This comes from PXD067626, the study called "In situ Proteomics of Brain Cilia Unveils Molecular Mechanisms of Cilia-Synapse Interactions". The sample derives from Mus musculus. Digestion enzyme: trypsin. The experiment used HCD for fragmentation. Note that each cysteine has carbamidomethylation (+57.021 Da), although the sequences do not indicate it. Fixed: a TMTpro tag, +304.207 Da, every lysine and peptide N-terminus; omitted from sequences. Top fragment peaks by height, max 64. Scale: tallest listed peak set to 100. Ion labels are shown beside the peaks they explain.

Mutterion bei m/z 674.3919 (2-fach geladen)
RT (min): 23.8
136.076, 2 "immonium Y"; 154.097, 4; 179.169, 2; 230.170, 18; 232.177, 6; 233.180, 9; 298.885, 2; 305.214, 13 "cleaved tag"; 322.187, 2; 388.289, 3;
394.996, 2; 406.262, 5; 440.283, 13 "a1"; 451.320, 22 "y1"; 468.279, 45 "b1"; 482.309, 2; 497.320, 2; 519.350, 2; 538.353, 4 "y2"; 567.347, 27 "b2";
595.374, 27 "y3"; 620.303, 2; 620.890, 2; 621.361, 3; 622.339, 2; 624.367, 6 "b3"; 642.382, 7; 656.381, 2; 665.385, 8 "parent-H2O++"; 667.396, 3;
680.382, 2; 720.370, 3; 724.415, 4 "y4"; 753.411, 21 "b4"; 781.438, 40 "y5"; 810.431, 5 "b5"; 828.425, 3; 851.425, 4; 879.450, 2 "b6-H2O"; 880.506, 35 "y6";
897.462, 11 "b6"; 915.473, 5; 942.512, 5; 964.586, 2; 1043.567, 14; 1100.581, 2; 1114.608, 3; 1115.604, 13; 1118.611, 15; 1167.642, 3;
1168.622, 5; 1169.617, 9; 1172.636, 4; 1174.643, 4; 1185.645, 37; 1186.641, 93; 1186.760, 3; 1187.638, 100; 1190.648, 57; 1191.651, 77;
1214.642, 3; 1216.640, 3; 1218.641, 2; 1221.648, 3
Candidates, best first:
1. YVGEGSK | 99%
Monoisotopic mass: 1346.7691 Da | Precursor error: +0.1 ppm | Intensity explained: 34% | Cleavages seen: 6 of 6 | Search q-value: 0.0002 | Source protein: Protein TANC2 (Tanc2, A2A690) | Residues: 197-203 | Protein's organism: Mus musculus